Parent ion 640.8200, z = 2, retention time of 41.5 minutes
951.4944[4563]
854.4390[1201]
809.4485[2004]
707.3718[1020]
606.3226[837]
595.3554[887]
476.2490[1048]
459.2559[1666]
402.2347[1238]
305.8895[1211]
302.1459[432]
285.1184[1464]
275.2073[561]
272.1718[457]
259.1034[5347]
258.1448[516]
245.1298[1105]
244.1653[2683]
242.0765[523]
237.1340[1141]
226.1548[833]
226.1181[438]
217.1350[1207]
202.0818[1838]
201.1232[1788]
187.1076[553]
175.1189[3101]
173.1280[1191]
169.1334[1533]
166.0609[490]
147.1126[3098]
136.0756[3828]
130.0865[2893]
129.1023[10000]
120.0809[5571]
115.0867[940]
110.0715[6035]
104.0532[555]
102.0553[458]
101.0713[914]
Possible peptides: no confident match

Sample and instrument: The biological material was derived from Homo sapiens. Sample conditions: material: cerebrospinal fluid. The enzyme used for digestion was trypsin. The instrument in this experiment was Q Exactive HF.